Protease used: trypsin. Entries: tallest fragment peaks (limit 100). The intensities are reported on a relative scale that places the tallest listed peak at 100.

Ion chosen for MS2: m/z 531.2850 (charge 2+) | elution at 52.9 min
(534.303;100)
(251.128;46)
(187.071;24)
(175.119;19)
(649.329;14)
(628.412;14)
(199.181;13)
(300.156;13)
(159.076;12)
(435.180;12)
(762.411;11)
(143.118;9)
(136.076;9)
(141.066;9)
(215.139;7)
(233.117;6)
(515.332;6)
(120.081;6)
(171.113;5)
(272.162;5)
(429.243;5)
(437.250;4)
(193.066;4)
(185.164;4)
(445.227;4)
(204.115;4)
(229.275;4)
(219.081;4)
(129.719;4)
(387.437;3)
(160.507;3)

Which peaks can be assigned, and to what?
- 175.119: y1 +R
- 437.250: y3 +YV
- 534.303: y4 +P
- 649.329: y5 +D
- 762.411: y6 +I
- 187.071: b2 +GE
- 300.156: b3 +I
- 429.243: y7-H2O 2+
- 159.076: a2
- 272.162: a3
- 136.076: immonium Y

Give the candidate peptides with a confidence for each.
  GEIIDPYVR: 0.99

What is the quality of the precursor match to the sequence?
The error is +0.1 ppm relative to the theoretical m/z of 531.2849.

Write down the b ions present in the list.
b2 and b3.

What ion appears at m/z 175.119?
The ion y1 gives the peak at m/z 175.119; it corresponds to the last residue (R), charge 1+.